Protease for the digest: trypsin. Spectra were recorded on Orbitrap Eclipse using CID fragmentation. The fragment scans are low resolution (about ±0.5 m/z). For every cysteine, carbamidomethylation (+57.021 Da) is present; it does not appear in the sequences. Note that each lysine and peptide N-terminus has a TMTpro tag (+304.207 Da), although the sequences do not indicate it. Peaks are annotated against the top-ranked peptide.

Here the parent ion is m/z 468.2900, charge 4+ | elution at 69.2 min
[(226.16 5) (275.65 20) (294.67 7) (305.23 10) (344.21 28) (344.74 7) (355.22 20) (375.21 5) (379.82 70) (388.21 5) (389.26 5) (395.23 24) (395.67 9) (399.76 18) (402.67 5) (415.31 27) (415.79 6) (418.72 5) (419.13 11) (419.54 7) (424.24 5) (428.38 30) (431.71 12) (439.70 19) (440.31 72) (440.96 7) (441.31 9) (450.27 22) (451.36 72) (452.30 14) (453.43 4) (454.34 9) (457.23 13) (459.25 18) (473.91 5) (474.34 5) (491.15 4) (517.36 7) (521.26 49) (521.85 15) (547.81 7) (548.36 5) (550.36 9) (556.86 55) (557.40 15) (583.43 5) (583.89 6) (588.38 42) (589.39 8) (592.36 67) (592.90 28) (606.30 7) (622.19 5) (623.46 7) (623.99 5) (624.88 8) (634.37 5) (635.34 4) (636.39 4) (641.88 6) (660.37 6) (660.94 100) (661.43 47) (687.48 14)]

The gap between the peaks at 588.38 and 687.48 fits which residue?
The spacing of 99.10 matches valine (V), whose residue mass is 99.07.

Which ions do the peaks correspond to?
415.31 [b6++], 428.38 [y10+++], 451.36 [y1], 452.30 [y1 13C], 517.36 [b2], 521.26 [y7++], 550.36 [y2], 556.86 [y8++], 588.38 [b3], 589.39 [b3 13C], 592.36 [y9++], 641.88 [y10++], 660.94 [b11++], 687.48 [b4]

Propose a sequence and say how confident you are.
* VLAVAAGHAPEVK	99%

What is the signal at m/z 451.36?
m/z 451.36, ion y1, the last residue (K), charge 1+.

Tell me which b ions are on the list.
b2, b3, b4, b6 and b11.

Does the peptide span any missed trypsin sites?
None.